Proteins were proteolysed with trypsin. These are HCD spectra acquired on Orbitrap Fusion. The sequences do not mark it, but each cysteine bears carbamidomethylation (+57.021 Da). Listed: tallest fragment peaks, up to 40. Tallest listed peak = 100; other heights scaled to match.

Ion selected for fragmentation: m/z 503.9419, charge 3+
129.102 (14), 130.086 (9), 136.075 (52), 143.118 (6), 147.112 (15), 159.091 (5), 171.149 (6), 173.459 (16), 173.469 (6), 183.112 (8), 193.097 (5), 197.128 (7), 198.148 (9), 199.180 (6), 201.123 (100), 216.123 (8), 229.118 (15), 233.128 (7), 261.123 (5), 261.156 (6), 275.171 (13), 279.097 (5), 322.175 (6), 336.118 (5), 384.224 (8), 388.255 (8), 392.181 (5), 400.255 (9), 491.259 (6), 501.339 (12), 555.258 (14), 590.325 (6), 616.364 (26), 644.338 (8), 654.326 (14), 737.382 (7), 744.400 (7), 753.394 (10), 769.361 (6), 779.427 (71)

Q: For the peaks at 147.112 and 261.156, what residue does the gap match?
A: The gap comes to 114.044. The residue that fits is asparagine (N), residue mass 114.043.

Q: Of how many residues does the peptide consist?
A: It has 13 residues.

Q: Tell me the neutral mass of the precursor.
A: 1508.804 Da, obtained as 3 × (m/z − 1.00728).

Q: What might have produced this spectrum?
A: QVGVPYIVVFM(+15.99)NK - almost certain, 99%

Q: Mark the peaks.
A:
| m/z | ion |
|---|---|
| 147.112 | y(1) |
| 261.156 | y(2) |
| 555.258 | y(4) |
| 654.326 | y(5) |
| 753.394 | y(6) |
| 384.224 | b(4) |
| 644.338 | b(6) |
| 129.102 | y(1)-H2O |
| 130.086 | y(1)-NH3 |
| 491.259 | y(4)-CH4SO |
| 590.325 | y(5)-CH4SO |
| 136.075 | immonium Y |

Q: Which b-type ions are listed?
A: b4 and b6.